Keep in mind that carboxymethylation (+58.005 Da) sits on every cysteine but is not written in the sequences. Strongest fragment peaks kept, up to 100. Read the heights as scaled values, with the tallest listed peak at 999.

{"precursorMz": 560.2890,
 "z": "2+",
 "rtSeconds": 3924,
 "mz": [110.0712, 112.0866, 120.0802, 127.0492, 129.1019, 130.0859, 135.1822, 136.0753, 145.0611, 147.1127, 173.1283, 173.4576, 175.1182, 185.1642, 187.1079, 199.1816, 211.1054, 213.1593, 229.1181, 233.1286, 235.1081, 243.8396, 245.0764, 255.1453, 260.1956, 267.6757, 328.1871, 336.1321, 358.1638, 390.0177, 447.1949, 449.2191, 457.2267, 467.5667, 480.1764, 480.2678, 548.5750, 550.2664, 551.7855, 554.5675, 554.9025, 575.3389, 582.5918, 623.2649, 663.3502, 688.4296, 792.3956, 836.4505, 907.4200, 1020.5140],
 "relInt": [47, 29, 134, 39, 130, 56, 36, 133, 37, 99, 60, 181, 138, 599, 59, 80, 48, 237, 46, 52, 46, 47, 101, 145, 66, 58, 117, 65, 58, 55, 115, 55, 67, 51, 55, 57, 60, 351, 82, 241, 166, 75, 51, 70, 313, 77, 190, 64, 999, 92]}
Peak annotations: 112.09: imm R-NH3, 175.12: y1, 185.16: a2, 213.16: b2, 229.12: int(LD), 245.08: int(DE), 328.19: b3, 336.13: y2, 358.16: int(LDE), 449.22: y3, 457.23: b4, 550.27: y4, 551.79: precursor-NH3²⁺, 663.35: y5, 792.40: y6, 907.42: y7, 1020.51: y8
Potential peptides:
- VLDELTLCR	50%
- VLDEITLCR	50%

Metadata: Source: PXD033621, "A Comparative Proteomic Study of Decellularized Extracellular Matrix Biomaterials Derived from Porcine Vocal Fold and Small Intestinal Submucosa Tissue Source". The sample material stems from Sus scrofa. Recorded for this sample: material: small intestinal submucosa; treatment: decellularized (commercial). Proteolysis was carried out with trypsin. MS/MS acquired on Orbitrap Fusion.